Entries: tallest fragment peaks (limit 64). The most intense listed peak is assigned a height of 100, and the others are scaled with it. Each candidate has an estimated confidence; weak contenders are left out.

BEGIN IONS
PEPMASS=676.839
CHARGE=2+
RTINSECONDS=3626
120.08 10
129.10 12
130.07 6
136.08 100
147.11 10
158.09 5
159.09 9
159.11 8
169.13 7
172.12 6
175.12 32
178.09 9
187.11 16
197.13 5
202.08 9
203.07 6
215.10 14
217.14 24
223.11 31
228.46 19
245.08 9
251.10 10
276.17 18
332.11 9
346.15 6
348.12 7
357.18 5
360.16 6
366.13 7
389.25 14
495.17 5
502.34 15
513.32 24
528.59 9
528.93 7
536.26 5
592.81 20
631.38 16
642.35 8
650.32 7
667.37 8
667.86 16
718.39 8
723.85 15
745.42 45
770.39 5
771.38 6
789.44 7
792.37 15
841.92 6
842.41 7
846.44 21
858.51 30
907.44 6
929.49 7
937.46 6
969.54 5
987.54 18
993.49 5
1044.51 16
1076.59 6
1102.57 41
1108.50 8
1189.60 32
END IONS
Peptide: YSDELNEIITR 0.99
Modifications: none; Calculated mass: 1351.6620 Da; Intensity explained: 52%; Bond coverage: 10 of 10; Species: Homo sapiens; Order taken from the database: none
Peak identities: [(175.12, "y1"), (276.17, "y2"), (389.25, "y3"), (502.34, "y4"), (631.38, "y5"), (745.42, "y6"), (858.51, "y7"), (987.54, "y8"), (1102.57, "y9"), (1189.60, "y10"), (251.10, "b2"), (366.13, "b3"), (495.17, "b4"), (158.09, "y1-NH3"), (969.54, "y8-H2O"), (348.12, "b3-H2O"), (223.11, "a2"), (203.07, "SD internal"), (245.08, "DE internal"), (332.11, "SDE internal"), (357.18, "ELN internal"), (136.08, "imm Y")]

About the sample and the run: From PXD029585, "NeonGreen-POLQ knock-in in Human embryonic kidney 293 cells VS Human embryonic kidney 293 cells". Material from Homo sapiens was analysed. Pull-down of endogenously NeonGreen-tagged DNA polymerase theta (Polθ) from nuclear extracts of HEK-293T knock-in cells to identify its binding partners, compared with the same beads incubated in extracts of untagged parental HEK cells. The study addresses how Polθ repairs DNA double-strand breaks in mitosis and interacts with homologous recombination proteins; three independent experiments were analysed. Conditions of this sample: strain: HEK-293T; material: nuclear extract; extract: mNeonGreen-Trap immunoprecipitation. enzyme=trypsin. Run on Orbitrap Exploris 480, fragmented with HCD.